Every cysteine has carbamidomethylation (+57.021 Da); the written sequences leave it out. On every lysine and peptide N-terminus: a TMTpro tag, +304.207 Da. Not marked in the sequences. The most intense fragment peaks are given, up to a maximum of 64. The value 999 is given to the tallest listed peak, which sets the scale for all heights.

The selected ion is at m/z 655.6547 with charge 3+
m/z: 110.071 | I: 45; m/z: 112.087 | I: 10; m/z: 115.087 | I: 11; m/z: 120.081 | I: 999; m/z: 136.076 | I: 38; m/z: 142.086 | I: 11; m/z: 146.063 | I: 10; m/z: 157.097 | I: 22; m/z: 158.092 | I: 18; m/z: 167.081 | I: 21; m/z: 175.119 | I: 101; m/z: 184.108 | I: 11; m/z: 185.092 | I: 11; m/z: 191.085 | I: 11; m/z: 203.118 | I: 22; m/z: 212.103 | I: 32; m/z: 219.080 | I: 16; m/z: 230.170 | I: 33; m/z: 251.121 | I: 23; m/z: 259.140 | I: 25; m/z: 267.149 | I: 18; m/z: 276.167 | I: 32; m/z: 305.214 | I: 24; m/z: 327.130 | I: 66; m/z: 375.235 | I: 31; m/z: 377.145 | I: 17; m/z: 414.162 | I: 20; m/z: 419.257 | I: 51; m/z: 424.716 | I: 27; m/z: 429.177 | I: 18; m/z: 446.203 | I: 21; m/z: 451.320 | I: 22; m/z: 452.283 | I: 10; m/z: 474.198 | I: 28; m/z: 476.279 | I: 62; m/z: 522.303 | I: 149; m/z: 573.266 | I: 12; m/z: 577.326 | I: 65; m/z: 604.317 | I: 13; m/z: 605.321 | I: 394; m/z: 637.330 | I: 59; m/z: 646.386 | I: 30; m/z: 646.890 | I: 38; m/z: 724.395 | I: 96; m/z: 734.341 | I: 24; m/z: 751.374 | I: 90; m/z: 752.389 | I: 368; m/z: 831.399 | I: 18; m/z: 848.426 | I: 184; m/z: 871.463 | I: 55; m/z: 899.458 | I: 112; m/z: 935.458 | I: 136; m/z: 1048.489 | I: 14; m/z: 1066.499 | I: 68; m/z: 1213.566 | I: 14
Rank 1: NGEFFMSPNDFVTR, very strong
Chemical formula: C82[13C]7H130N20[15N]2O26S
Theoretical neutral mass: 1963.9423 Da
Precursor mass error: -0.0 ppm
Bonds covered: 13 of 13
From protein: Electrogenic aspartate/glutamate antiporter SLC25A13, mitochondrial (SLC25A13, Q9UJS0)
Organism: Homo sapiens
Measured neutral mass: 1963.942 Da
Order not shown by the fragments: none
Peak assignments: 112.087 [immonium R-NH3] | 120.081 [immonium F] | 157.097 [internal-SP-CO] | 158.092 [y1-NH3] | 167.081 [internal-SP-H2O] | 175.119 [y1] | 184.108 [internal-PN-CO] | 185.092 [internal-SP] | 191.085 [internal-MS-CO] | 212.103 [internal-PN] | 219.080 [internal-MS] | 259.140 [y2-NH3] | 276.167 [y2] | 305.214 [whole tag] | 327.130 [internal-PND] | 375.235 [y3] | 377.145 [internal-NDF] | 414.162 [internal-SPND] | 419.257 [b1] | 424.716 [y7++] | 474.198 [internal-PNDF] | 476.279 [b2] | 522.303 [y4] | 573.266 [internal-PNDFV] | 577.326 [a3] | 605.321 [b3] | 637.330 [y5] | 724.395 [a4] | 734.341 [y6-NH3] | 751.374 [y6] | 752.389 [b4] | 831.399 [y7-NH3] | 848.426 [y7] | 871.463 [a5] | 899.458 [b5] | 935.458 [y8] | 1048.489 [y9-H2O] | 1066.499 [y9] | 1213.566 [y10]

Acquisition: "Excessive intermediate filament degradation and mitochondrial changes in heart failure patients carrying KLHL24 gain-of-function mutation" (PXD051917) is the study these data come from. The sample is from Homo sapiens. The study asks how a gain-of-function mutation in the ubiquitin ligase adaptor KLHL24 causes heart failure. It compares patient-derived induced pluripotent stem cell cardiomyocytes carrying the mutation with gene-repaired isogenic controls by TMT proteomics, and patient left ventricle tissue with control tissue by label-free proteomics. The sample was digested using trypsin. Recorded with HCD fragmentation (instrument: Orbitrap Exploris 480).